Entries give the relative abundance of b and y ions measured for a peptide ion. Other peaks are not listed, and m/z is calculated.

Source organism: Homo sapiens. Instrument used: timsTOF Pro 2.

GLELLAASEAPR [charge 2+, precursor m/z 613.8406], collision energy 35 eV
peak_mz = 272.172 relInt = 6 id = y_2
peak_mz = 300.155 relInt = 43 id = b_3
peak_mz = 343.209 relInt = 9 id = y_3
peak_mz = 413.239 relInt = 18 id = b_4
peak_mz = 472.251 relInt = 12 id = y_4
peak_mz = 526.324 relInt = 7 id = b_5
peak_mz = 559.283 relInt = 9 id = y_5
peak_mz = 597.361 relInt = 15 id = b_6
peak_mz = 630.321 relInt = 51 id = y_6
peak_mz = 701.358 relInt = 100 id = y_7
peak_mz = 755.430 relInt = 9 id = b_8
peak_mz = 814.442 relInt = 31 id = y_8
peak_mz = 927.526 relInt = 17 id = y_9
peak_mz = 955.509 relInt = 6 id = b_10
peak_mz = 1056.568 relInt = 9 id = y_10

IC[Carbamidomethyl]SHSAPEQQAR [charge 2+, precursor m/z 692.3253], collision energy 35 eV
peak_mz = 585.245 relInt = 29 id = b_5
peak_mz = 656.282 relInt = 77 id = b_6
peak_mz = 728.369 relInt = 71 id = y_6
peak_mz = 799.406 relInt = 100 id = y_7
peak_mz = 1023.497 relInt = 71 id = y_9

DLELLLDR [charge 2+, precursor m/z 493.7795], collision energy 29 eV
peak_mz = 229.118 relInt = 41 id = b_2
peak_mz = 290.146 relInt = 11 id = y_2
peak_mz = 358.161 relInt = 84 id = b_3
peak_mz = 403.230 relInt = 27 id = y_3
peak_mz = 471.245 relInt = 20 id = b_4
peak_mz = 516.314 relInt = 100 id = y_4
peak_mz = 629.398 relInt = 90 id = y_5
peak_mz = 758.441 relInt = 55 id = y_6

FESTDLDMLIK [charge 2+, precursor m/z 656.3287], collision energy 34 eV
peak_mz = 260.197 relInt = 9 id = y_2
peak_mz = 277.118 relInt = 100 id = b_2
peak_mz = 364.150 relInt = 34 id = b_3
peak_mz = 373.281 relInt = 62 id = y_3
peak_mz = 504.321 relInt = 48 id = y_4
peak_mz = 580.225 relInt = 42 id = b_5
peak_mz = 619.348 relInt = 20 id = y_5
peak_mz = 693.309 relInt = 9 id = b_6
peak_mz = 732.432 relInt = 24 id = y_6
peak_mz = 808.336 relInt = 42 id = b_7
peak_mz = 847.459 relInt = 32 id = y_7
peak_mz = 948.507 relInt = 34 id = y_8
peak_mz = 1035.539 relInt = 41 id = y_9
peak_mz = 1164.582 relInt = 9 id = y_10
peak_mz = 1165.545 relInt = 19 id = b_10

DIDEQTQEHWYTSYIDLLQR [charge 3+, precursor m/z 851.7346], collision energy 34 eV
peak_mz = 229.118 relInt = 64 id = b_2
peak_mz = 303.178 relInt = 52 id = y_2
peak_mz = 344.145 relInt = 58 id = b_3
peak_mz = 416.262 relInt = 14 id = y_3
peak_mz = 460.764 relInt = 15 id = y_7 2+
peak_mz = 473.188 relInt = 38 id = b_4
peak_mz = 529.346 relInt = 40 id = y_4
peak_mz = 554.803 relInt = 47 id = y_9 2+
peak_mz = 601.246 relInt = 84 id = b_5
peak_mz = 641.770 relInt = 100 id = b_10 2+
peak_mz = 644.373 relInt = 14 id = y_5
peak_mz = 702.294 relInt = 27 id = b_6
peak_mz = 723.302 relInt = 75 id = b_11 2+
peak_mz = 757.457 relInt = 51 id = y_6
peak_mz = 773.826 relInt = 86 id = b_12 2+
peak_mz = 797.904 relInt = 81 id = y_12 2+
peak_mz = 817.342 relInt = 56 id = b_13 2+
peak_mz = 830.353 relInt = 32 id = b_7
peak_mz = 862.426 relInt = 18 id = y_13 2+
peak_mz = 920.520 relInt = 59 id = y_7
peak_mz = 926.455 relInt = 58 id = y_14 2+
peak_mz = 955.416 relInt = 49 id = b_15 2+
peak_mz = 959.395 relInt = 33 id = b_8
peak_mz = 976.979 relInt = 59 id = y_15 2+
peak_mz = 1007.552 relInt = 58 id = y_8
peak_mz = 1012.929 relInt = 93 id = b_16 2+
peak_mz = 1041.008 relInt = 30 id = y_16 2+
peak_mz = 1096.454 relInt = 51 id = b_9
peak_mz = 1105.529 relInt = 29 id = y_17 2+
peak_mz = 1108.600 relInt = 52 id = y_9
peak_mz = 1163.043 relInt = 37 id = y_18 2+
peak_mz = 1445.597 relInt = 15 id = b_11

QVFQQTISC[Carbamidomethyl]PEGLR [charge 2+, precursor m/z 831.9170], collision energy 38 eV
peak_mz = 345.224 relInt = 64 id = y_3
peak_mz = 375.203 relInt = 67 id = b_3
peak_mz = 474.267 relInt = 85 id = y_4
peak_mz = 503.261 relInt = 58 id = b_4
peak_mz = 571.320 relInt = 77 id = y_5
peak_mz = 631.320 relInt = 71 id = b_5
peak_mz = 731.350 relInt = 15 id = y_6
peak_mz = 732.367 relInt = 46 id = b_6
peak_mz = 818.383 relInt = 100 id = y_7
peak_mz = 845.452 relInt = 33 id = b_7
peak_mz = 931.467 relInt = 17 id = y_8
peak_mz = 932.484 relInt = 26 id = b_8
peak_mz = 1032.514 relInt = 49 id = y_9
peak_mz = 1160.573 relInt = 14 id = y_10
peak_mz = 1288.631 relInt = 15 id = y_11

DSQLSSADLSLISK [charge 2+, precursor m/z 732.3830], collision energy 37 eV
peak_mz = 331.125 relInt = 98 id = b_3
peak_mz = 531.241 relInt = 87 id = b_5
peak_mz = 660.429 relInt = 22 id = y_6
peak_mz = 846.493 relInt = 22 id = y_8
peak_mz = 933.525 relInt = 48 id = y_9
peak_mz = 1020.557 relInt = 100 id = y_10
peak_mz = 1133.641 relInt = 98 id = y_11

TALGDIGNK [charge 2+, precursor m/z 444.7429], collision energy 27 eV
peak_mz = 261.156 relInt = 25 id = y_2
peak_mz = 318.177 relInt = 8 id = y_3
peak_mz = 431.261 relInt = 34 id = y_4
peak_mz = 458.225 relInt = 4 id = b_5
peak_mz = 546.288 relInt = 37 id = y_5
peak_mz = 603.310 relInt = 100 id = y_6
peak_mz = 716.394 relInt = 41 id = y_7
peak_mz = 787.431 relInt = 4 id = y_8

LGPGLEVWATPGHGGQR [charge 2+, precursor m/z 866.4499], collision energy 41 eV
peak_mz = 417.220 relInt = 59 id = y_4
peak_mz = 438.271 relInt = 97 id = b_5
peak_mz = 554.279 relInt = 41 id = y_5
peak_mz = 567.314 relInt = 15 id = b_6
peak_mz = 611.301 relInt = 100 id = y_6
peak_mz = 666.382 relInt = 58 id = b_7
peak_mz = 708.354 relInt = 74 id = y_7
peak_mz = 809.401 relInt = 74 id = y_8
peak_mz = 852.461 relInt = 33 id = b_8
peak_mz = 880.438 relInt = 36 id = y_9
peak_mz = 923.499 relInt = 17 id = b_9
peak_mz = 1024.546 relInt = 35 id = b_10
peak_mz = 1066.518 relInt = 33 id = y_10
peak_mz = 1165.586 relInt = 33 id = y_11

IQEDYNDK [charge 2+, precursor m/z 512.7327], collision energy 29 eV
peak_mz = 242.150 relInt = 46 id = b_2
peak_mz = 262.140 relInt = 16 id = y_2
peak_mz = 371.193 relInt = 38 id = b_3
peak_mz = 376.183 relInt = 54 id = y_3
peak_mz = 486.219 relInt = 20 id = b_4
peak_mz = 539.246 relInt = 100 id = y_4
peak_mz = 654.273 relInt = 26 id = y_5
peak_mz = 783.316 relInt = 100 id = y_6
peak_mz = 911.374 relInt = 56 id = y_7